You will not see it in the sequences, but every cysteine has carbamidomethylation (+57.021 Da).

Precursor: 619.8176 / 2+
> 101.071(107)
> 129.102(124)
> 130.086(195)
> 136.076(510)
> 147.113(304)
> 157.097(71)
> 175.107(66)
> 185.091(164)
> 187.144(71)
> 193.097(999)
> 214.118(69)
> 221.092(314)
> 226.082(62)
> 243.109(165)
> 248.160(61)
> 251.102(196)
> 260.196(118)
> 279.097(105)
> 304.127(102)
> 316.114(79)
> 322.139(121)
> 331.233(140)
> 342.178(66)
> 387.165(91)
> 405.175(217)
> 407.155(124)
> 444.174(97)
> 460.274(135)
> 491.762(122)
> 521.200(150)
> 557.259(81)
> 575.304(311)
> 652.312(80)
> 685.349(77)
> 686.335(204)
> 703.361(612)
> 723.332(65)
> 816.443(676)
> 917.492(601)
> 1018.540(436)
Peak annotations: [(193.097, "a2"), (816.443, "y7"), (703.361, "y6"), (917.492, "y8"), (136.076, "Imm-Y"), (1018.540, "y9"), (221.092, "b2"), (575.304, "y5"), (147.113, "y1"), (405.175, "b4-H2O"), (686.335, "y6-NH3"), (130.086, "y1-NH3"), (331.233, "y3"), (460.274, "y4"), (129.102, "y1-H2O"), (322.139, "b3"), (260.196, "y2"), (101.071, "Imm-Q"), (304.127, "b3-H2O"), (444.174, "int QDEA"), (316.114, "int DEA"), (685.349, "y6-H2O")]
Call: GYTTLQDEAIK
Assignment confidence: secure, 99%
Calculated monoisotopic mass: 1237.6190 Da
Mass error: +1.3 ppm
Intensity explained: 78%
Bond coverage: 9 of 10
Precursor neutral mass: 1237.621 Da
Stretches of unproven order: G1-Y2

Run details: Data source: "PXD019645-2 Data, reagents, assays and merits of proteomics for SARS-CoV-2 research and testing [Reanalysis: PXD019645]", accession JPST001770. The enzyme used for digestion was trypsin. Recorded on Orbitrap Fusion Lumos.